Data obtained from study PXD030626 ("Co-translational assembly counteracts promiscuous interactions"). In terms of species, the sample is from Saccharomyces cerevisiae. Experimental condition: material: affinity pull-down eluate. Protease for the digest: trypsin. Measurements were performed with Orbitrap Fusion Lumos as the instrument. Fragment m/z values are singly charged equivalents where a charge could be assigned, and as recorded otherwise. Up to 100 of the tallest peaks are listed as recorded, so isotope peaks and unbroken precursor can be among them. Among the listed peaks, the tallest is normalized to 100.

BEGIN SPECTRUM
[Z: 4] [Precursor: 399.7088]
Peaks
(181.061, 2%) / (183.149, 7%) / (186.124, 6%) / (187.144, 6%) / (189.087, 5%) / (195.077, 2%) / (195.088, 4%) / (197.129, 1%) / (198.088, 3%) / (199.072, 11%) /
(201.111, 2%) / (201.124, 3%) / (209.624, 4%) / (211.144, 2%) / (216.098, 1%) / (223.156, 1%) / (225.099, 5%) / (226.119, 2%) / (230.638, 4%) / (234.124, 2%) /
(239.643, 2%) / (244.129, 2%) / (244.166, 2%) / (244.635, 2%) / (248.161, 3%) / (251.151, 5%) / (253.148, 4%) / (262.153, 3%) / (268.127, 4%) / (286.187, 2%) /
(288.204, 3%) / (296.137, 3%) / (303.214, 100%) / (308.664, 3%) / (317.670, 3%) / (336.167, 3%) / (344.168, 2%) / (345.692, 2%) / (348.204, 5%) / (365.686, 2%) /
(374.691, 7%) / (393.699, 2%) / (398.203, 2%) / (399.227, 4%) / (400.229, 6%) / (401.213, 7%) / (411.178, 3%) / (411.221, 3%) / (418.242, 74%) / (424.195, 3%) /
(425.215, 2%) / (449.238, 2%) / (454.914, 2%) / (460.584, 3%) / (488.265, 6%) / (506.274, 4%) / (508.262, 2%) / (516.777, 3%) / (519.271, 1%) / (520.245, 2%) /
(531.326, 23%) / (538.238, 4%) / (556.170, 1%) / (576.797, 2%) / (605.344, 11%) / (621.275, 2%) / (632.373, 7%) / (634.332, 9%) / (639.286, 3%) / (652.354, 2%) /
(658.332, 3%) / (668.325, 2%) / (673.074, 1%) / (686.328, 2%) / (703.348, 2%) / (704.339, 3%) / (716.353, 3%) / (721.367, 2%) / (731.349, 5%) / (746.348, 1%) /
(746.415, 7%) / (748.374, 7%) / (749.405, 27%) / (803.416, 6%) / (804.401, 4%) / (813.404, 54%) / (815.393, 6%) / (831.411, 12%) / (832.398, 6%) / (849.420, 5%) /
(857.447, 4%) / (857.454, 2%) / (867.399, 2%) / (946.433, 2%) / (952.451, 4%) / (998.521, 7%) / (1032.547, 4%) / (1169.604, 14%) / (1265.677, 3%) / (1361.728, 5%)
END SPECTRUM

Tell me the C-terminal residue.
R, arginine.

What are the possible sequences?
ESPLHGTQNTIN[Deamidated]KR
Confidence: 99%

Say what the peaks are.
| m/z | ion |
|---|---|
| 303.214 | y2 |
| 418.242 | y3 |
| 209.624 | y3 2+ |
| 531.326 | y4 |
| 632.373 | y5 |
| 746.415 | y6 |
| 488.265 | y8 2+ |
| 1032.547 | y9 |
| 516.777 | y9 2+ |
| 1169.604 | y10 |
| 460.584 | y12 3+ |
| 345.692 | y12 4+ |
| 286.187 | y2-NH3 |
| 400.229 | y3-H2O |
| 201.111 | y3-NH3 2+ |
| 857.447 | y7-NH3 |
| 508.262 | y9-NH3 2+ |
| 576.797 | y10-NH3 2+ |
| 1361.728 | y12-H2O |
| 199.072 | b2-H2O |
| 704.339 | b7-H2O |
| 832.398 | b8-H2O |
| 946.433 | b9-H2O |
| 189.087 | a2 |
| 183.149 | int PL-CO |
| 195.088 | int HG |
| 198.088 | int NT-H2O |
| 211.144 | int PL |
| 216.098 | int NT |
| 223.156 | int LH-CO |
| 244.129 | int N[Deamidated]K |
| 251.151 | int LH |
| 296.137 | int HGT |
| 348.204 | int PLH |
| 424.195 | int HGTQ |
| 506.274 | int PLHGT |
| 634.332 | int PLHGTQ |